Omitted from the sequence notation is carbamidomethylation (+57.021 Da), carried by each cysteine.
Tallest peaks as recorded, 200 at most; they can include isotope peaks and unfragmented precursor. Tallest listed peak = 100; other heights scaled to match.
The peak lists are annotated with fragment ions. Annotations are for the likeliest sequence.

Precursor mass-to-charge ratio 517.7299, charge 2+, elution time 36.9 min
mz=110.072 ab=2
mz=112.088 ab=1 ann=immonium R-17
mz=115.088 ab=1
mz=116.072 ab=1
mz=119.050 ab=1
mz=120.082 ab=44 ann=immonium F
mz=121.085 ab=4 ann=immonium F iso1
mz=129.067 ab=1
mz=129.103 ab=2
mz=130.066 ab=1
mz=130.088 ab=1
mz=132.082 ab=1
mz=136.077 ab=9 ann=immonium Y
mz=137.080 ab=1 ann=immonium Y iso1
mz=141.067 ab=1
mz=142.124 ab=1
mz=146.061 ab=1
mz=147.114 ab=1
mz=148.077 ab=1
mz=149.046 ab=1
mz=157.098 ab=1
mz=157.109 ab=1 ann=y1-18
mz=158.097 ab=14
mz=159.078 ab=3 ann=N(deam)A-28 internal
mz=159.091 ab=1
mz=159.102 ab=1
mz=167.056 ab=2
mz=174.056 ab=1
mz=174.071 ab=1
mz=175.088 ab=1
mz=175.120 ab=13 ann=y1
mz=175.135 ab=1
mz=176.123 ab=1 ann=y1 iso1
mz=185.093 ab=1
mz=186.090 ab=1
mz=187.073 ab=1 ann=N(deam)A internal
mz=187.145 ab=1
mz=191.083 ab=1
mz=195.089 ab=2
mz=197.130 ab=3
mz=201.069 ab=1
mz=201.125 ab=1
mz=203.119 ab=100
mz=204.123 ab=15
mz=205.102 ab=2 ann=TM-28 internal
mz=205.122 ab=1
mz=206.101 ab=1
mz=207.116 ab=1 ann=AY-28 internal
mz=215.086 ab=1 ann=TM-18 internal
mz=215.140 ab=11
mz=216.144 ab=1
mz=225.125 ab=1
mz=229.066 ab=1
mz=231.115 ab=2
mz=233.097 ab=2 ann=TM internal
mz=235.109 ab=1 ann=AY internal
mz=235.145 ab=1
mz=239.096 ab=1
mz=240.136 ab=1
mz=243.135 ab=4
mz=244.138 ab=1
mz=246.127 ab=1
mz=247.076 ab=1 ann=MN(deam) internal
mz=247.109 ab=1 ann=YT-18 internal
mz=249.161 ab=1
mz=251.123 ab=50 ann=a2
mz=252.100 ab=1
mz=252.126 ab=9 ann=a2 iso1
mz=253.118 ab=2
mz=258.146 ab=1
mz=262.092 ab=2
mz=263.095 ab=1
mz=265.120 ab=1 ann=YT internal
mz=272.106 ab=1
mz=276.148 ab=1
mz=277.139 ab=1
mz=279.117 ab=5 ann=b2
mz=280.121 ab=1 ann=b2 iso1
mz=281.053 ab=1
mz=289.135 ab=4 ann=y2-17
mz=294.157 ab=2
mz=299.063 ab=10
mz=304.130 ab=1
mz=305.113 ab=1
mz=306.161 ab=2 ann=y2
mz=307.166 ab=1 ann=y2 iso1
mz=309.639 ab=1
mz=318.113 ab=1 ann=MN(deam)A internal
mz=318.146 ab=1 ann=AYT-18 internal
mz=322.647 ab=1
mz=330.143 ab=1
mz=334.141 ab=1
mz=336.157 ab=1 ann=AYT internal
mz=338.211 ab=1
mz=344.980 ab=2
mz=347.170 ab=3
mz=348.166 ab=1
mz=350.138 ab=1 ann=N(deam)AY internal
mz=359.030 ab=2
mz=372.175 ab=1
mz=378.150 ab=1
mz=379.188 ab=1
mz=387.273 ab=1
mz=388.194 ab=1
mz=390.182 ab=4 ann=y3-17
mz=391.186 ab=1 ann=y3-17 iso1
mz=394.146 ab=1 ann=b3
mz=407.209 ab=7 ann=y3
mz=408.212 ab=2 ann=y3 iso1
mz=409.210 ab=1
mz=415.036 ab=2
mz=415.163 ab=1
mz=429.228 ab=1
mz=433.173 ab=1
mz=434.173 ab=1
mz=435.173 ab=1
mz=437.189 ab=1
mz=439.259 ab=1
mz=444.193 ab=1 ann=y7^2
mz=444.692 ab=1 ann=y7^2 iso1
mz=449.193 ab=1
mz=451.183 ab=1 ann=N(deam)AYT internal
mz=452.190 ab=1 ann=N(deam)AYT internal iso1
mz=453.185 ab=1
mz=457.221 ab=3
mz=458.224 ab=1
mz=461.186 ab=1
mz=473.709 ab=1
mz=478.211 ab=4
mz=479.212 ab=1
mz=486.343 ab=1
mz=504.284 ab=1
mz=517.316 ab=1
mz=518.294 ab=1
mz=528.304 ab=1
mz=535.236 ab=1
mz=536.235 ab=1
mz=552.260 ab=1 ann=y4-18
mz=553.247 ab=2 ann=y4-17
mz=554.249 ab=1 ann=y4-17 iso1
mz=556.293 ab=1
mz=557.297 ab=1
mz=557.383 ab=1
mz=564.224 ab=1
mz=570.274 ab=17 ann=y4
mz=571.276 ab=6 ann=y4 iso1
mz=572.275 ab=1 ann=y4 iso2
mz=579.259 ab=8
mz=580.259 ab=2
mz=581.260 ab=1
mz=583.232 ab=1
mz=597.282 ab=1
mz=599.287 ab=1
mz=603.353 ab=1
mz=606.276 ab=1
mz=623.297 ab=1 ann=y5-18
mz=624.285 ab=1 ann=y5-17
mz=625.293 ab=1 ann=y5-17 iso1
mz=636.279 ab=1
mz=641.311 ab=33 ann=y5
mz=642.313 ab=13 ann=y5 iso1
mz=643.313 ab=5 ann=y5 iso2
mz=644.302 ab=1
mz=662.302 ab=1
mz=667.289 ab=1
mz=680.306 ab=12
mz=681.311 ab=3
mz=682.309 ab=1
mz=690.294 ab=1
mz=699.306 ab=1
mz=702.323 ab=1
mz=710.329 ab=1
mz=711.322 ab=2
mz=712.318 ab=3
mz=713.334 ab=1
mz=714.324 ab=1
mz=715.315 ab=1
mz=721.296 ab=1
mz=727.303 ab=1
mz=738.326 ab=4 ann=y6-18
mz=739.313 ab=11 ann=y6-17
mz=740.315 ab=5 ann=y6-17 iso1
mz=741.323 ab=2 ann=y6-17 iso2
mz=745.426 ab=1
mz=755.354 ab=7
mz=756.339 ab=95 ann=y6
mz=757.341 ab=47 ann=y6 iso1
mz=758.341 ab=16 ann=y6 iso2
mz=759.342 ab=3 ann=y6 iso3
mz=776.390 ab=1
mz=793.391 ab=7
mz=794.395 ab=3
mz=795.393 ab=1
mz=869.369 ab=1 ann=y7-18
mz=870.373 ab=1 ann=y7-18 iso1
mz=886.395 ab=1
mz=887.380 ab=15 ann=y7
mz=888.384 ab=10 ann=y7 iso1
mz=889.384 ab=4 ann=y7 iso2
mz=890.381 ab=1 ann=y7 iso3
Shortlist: {"FMN(deam)AYTMR": 0.99}
Modified residues: deamidation on N3
Precursor error: +8.8 ppm
Matched intensity: 61%
Bonds covered: 7 of 7
From protein: Methylthioribulose-1-phosphate dehydratase (APIP, Q96GX9)
Position in protein: 101-108
Observed mass: 1033.445 Da
Order not shown by the fragments: none

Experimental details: Sampled organism(s): Homo sapiens. The method of fragmentation was HCD.